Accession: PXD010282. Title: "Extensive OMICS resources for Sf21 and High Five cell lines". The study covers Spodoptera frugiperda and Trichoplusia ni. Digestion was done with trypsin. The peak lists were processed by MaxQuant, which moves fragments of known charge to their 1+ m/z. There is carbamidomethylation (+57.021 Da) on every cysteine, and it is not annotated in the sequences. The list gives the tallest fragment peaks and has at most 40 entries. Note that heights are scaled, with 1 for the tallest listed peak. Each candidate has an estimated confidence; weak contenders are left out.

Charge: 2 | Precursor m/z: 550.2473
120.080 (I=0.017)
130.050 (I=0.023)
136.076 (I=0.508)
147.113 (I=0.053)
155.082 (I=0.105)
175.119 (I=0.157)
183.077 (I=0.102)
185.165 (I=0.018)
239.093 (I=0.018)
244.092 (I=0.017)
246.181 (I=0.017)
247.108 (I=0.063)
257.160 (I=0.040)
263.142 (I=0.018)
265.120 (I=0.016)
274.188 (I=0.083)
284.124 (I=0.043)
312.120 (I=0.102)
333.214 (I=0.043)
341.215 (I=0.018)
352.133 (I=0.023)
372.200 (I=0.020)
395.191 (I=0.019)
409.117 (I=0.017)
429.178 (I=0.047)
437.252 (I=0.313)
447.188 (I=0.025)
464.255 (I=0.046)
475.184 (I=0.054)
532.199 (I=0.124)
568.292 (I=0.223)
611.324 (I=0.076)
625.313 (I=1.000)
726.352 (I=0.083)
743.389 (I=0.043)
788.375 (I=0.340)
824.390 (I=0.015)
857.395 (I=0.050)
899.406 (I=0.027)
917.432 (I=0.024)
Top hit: (pyro)-QAEYGMYVR [high]
Modifications: cyclisation to pyroglutamate on the N-terminus
Molecular formula: C49H70N12O15S
Calculated mass: 1098.4804 Da
Mass error: -0.3 ppm
Explained intensity: 81%
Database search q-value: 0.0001
Neutral mass: 1098.480 Da
Annotated peaks: Imm-Y 136.076 | a(2) 155.082 | y(1) 175.119 | b(2) 183.077 | y(2)-NH3 257.160 | y(2) 274.188 | a(3) 284.124 | b(3) 312.120 | internal YGM 352.133 | y(3) 437.252 | a(4) 447.188 | b(4) 475.184 | b(5) 532.199 | y(4) 568.292 | y(5) 625.313 | y(6) 788.375 | y(7)-H2O 899.406